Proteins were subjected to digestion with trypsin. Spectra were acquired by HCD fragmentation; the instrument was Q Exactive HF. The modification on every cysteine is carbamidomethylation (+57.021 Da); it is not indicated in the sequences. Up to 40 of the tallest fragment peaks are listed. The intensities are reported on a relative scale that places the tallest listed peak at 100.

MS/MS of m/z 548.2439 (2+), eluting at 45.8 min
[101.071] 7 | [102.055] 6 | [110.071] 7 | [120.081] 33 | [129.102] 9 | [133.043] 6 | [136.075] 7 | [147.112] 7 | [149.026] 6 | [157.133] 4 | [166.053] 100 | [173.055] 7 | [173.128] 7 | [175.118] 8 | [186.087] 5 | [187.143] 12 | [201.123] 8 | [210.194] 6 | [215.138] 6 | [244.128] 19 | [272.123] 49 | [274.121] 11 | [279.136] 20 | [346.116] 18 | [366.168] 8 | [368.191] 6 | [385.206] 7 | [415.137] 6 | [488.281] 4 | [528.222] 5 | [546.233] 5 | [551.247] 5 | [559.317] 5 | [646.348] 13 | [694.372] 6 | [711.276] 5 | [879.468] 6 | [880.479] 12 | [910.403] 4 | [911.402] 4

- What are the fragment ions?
  y1 166.053
y2 279.136
y3 366.168
y5 551.247
y6 711.276
b2 173.055
b3 272.123
b4 385.206
y1-CH4SO 102.055
y2-CH4SO 215.138
a3 244.128
SL-CO internal 173.128
GQ internal 186.087
SL internal 201.123
LC internal 274.121
CGQ internal 346.116
imm. Q 101.071
imm. C(cam) 133.043

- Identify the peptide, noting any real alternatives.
  DGVLCGQSLM(+15.99) 0.99

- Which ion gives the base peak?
  The m/z 166.053 peak is y1, meaning the last residue (M), charge 1+.

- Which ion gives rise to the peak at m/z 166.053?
  m/z 166.053 represents y1, namely the last residue (M), charge 1+.